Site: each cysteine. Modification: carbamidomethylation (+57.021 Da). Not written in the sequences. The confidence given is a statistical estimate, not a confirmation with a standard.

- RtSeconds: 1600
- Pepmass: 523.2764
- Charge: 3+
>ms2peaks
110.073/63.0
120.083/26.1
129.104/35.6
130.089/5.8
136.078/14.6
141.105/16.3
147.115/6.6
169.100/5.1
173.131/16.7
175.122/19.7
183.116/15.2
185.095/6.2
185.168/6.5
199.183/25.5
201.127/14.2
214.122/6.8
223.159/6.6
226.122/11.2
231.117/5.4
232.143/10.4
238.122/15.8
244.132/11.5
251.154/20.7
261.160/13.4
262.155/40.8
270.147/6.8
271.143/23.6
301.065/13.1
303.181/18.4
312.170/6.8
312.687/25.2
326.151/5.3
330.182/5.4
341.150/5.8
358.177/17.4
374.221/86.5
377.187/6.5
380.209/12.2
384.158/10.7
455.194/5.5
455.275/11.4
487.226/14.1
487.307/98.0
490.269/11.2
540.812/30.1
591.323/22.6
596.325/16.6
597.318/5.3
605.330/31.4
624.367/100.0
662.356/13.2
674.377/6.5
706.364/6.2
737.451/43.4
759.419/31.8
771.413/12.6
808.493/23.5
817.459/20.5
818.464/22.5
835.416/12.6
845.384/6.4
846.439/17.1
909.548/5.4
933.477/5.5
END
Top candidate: SLASEVQ[Deamidated]DLHLAQR
Match confidence: 98%
PTMs: deamidation on Q7
Formula: C66H110N20O24
Bond coverage: 8 of 13
Source protein: Membrane-bound acylglycerophosphatidylinositol O-acyltransferase MBOAT7 (MBOAT7, Q96N66)
Residues: 114-127
Protein's organism: Homo sapiens
Peak identities: Imm-H 110.073 | a2+ 173.131 | y1+ 175.122 | b2-H2O+ 183.116 | b2+ 201.127 | int. LH-CO 223.159 | int. LH 251.154 | y2+ 303.181 | y5++ 312.687 | y3+ 374.221 | y4+ 487.307 | y10-H2O++ 596.325 | y10++ 605.330 | y5+ 624.367 | y6+ 737.451

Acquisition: The sample analysed here came from Homo sapiens. Frag. method: HCD.